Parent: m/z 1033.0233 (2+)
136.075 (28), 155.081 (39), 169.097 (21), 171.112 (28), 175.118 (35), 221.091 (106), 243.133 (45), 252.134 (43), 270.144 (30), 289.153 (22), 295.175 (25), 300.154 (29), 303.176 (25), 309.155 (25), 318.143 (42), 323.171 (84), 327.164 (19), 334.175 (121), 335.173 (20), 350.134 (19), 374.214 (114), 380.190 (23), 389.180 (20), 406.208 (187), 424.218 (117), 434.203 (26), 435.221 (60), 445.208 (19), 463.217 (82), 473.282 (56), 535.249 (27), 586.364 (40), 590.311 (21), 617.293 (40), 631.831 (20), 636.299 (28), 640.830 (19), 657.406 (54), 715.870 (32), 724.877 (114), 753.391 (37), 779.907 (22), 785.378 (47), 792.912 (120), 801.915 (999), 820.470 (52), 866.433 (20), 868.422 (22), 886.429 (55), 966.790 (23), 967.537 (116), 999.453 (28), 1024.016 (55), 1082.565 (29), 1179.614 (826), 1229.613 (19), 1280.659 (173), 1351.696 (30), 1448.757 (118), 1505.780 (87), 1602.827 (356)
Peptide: YGLEPGPATPDFYALVAQR (high)
Modifications: none; Molecular formula: C96H141N23O28; Calculated mass: 2064.0316 Da; Precursor error: +0.2 ppm; Explained intensity: 89%; Bond coverage: 17 of 18; Protein match: Bcl-2-like protein 12 (BCL2L12, Q9HB09); Residues: 79-97
Ion assignments: 801.915 y15 2+, 1179.614 y10, 1602.827 y15, 1280.659 y11, 334.175 b3, 792.912 y15-H2O 2+, 1448.757 y13, 424.218 internal-PGPAT, 967.537 y8, 724.877 y13 2+, 374.214 y3, 221.091 b2, 1505.780 y14, 323.171 internal-PGPA, 463.217 b4, 435.221 a4, 473.282 y4, 886.429 b9, 1024.016 prec-H2O 2+, 657.406 y6, 820.470 y7, 785.378 b8, 243.133 internal-LE, 252.134 internal-PGP, 586.364 y5, 617.293 b6, 155.081 internal-PG, 753.391 y14 2+, 175.118 y1, 715.870 y13-H2O 2+, 1351.696 y12, 270.144 internal-PAT, 1082.565 y9, 300.154 internal-GLE, 136.075 Imm-Y, 171.112 internal-GL, 303.176 y2, 868.422 b9-H2O, 169.097 internal-PA, 590.311 y10 2+, 866.433 y16 2+, 631.831 y11-H2O 2+, 327.164 internal-GPAT, 640.830 y11 2+, 445.208 b4-H2O

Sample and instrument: Species: Homo sapiens. For these spectra the fragmentation method was HCD.